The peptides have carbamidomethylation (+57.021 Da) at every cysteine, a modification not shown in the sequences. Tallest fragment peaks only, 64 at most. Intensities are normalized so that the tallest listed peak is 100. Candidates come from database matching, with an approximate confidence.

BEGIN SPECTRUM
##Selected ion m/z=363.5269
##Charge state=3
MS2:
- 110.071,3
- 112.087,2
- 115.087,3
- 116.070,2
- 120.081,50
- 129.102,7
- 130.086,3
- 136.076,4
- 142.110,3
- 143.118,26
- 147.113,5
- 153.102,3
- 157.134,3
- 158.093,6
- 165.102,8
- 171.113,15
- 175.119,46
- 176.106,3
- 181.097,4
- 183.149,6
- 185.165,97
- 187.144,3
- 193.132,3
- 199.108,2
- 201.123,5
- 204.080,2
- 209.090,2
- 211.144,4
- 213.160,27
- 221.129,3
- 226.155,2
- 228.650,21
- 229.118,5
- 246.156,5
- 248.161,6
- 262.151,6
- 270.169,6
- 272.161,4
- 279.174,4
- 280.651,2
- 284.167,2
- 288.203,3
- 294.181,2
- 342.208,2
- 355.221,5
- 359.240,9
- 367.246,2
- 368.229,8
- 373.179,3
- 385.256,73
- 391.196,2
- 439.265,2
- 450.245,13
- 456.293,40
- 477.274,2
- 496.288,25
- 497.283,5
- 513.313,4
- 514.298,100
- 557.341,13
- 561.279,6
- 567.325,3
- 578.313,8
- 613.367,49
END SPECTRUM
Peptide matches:
* KKQAEEEAR	strong, 85%
Molecular formula: C44H77N15O17; Theoretical neutral mass: 1087.5622 Da; Precursor error: -3.0 ppm; Bonds covered: 5 of 8; Source protein: Nexilin (NEXN, Q0ZGT2); Location: 263-271; Residues whose order the peaks leave open: none
Identified fragments: y1 = 175.119, y2 = 246.156, b2++ = 129.102, b3 = 385.256, b3++ = 193.132, b4 = 456.293, b4++ = 228.650, y1-NH3 = 158.093, b3-H2O = 367.246, b3-NH3 = 368.229, b4-NH3 = 439.265, b5-H2O = 567.325, b5-H2O++ = 284.167, R-NH3 immonium = 112.087

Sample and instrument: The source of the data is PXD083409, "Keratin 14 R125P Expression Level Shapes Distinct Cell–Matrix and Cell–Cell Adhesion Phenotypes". The sample originates from Homo sapiens. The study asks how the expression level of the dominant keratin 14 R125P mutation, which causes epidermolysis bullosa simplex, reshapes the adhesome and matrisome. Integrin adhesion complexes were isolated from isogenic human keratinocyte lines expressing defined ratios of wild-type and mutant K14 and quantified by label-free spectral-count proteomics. The sample: material: integrin adhesion complexes from keratinocytes; time: 72 h culture; extract: DTBP-crosslinked integrin adhesion complex isolation, in-gel trypsin digestion. The digest was prepared with trypsin. The data come from Q Exactive HF.